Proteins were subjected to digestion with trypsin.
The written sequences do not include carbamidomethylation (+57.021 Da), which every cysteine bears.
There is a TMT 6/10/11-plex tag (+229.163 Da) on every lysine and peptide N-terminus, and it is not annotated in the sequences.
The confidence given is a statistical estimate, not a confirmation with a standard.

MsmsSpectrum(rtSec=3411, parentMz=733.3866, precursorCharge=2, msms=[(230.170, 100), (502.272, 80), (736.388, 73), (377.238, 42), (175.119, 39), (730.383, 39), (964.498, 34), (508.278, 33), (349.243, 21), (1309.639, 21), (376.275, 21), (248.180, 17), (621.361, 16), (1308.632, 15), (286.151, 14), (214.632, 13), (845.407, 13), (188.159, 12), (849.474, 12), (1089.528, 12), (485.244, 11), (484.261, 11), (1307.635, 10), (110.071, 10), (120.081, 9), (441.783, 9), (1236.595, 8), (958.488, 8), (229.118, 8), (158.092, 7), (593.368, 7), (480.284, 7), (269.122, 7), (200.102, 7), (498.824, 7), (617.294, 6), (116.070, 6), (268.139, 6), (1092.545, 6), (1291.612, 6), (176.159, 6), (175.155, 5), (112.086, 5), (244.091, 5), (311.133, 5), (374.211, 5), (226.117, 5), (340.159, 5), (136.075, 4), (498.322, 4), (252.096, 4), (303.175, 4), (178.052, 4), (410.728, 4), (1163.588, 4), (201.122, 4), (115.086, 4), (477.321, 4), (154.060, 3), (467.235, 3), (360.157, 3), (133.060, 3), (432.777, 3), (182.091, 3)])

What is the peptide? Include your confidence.
FMIDIDQAQR
Certainty: 99%

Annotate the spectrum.
mz,ion
175.119,y1 +R
303.175,y2 +Q
374.211,y3 +A
502.272,y4 +Q
617.294,y5 +D
730.383,y6 +I
845.407,y7 +D
958.488,y8 +I
1089.528,y9 +M
377.238,b1 +F
508.278,b2 +M
621.361,b3 +I
736.388,b4 +D
849.474,b5 +I
964.498,b6 +D
1092.545,b7 +Q
1163.588,b8 +A
158.092,y1-NH3
286.151,y2-NH3
484.261,y4-H2O
485.244,y4-NH3
349.243,a1
480.284,a2
593.368,a3
200.102,int QA
201.122,int ID-CO
229.118,int ID
244.091,int DQ
360.157,int MID
112.086,immonium R-NH3
120.081,immonium F
230.170,tag ion

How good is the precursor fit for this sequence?
Theoretical m/z 733.3872; mass error -0.8 ppm.

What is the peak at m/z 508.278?
The annotation at m/z 508.278 is b2, which stands for the first 2 residues (FM), charge 1+.

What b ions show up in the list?
b1, b2, b3, b4, b5, b6, b7 and b8.